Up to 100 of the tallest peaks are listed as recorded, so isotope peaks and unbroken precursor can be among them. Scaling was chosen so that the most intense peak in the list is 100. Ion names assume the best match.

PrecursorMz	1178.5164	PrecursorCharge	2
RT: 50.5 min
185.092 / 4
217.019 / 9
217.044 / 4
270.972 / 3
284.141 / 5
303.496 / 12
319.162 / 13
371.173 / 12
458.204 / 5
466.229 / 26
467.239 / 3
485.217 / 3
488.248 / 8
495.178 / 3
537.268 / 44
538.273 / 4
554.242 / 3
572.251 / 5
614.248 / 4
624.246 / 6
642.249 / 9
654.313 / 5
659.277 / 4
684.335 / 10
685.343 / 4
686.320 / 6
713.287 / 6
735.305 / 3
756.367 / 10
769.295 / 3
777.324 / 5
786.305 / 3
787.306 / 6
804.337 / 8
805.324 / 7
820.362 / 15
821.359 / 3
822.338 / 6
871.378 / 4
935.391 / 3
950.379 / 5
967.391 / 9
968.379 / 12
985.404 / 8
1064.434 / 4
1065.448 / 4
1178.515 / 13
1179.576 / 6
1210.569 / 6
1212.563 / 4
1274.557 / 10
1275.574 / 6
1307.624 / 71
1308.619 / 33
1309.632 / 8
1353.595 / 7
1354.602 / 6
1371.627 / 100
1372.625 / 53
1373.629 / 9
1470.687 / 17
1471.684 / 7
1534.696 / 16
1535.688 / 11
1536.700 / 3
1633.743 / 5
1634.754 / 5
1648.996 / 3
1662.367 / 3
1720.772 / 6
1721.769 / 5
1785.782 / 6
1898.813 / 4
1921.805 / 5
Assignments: 185.092 (b2), 284.141 (int(PW)), 371.173 (b3), 458.204 (b4), 485.217 (int(PWSN)), 488.248 (y4), 554.242 (b5-H2O), 572.251 (b5), 642.249 (b6-NH3), 654.313 (y12-CH4SO 2+), 659.277 (b6), 686.320 (y12 2+), 756.367 (y7-CH4SO), 804.337 (b7-H2O), 805.324 (b7-NH3), 820.362 (y7), 821.359 (y7 isotope), 822.338 (b7), 935.391 (y8), 967.391 (b8-H2O), 968.379 (b8-NH3), 985.404 (b8), 1064.434 (y9), 1178.515 (precursor 2+), 1210.569 (y11-CH4SO), 1274.557 (y11), 1307.624 (y12-CH4SO), 1308.619 (y12-CH4SO isotope), 1309.632 (y12-CH4SO 2nd isotope), 1353.595 (y12-H2O), 1354.602 (y12-H2O isotope), 1371.627 (y12), 1372.625 (y12 isotope), 1373.629 (y12 2nd isotope), 1470.687 (y13-CH4SO), 1471.684 (y13-CH4SO isotope), 1534.696 (y13), 1535.688 (y13 isotope), 1536.700 (y13 2nd isotope), 1633.743 (y14-CH4SO), 1634.754 (y14-CH4SO isotope), 1898.813 (y16)
Peptide call: SPWSNSYYPPLEDGQM[Oxidation]PSER
Match confidence: very high
Elemental formula: C103H146N26O36S
Calculated mass: 2355.0114 Da
Precursor mass error: +2.9 ppm
Share of listed intensity explained: 70%
Bonds covered: 12 of 19
Protein: F-actin-capping protein subunit beta (cpb, P48603)
Protein's organism: Drosophila melanogaster
Order not shown by the fragments: S1-P2, P10-L11, G14-M16, P17-R20

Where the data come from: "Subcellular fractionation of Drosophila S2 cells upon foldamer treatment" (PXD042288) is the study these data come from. Organism: Drosophila melanogaster. The sample: material: cultured cells; medium: Schneider's Drosophila medium; time: 48 h. The protease here was trypsin. Fragmentation: HCD; instrument: Q Exactive HF.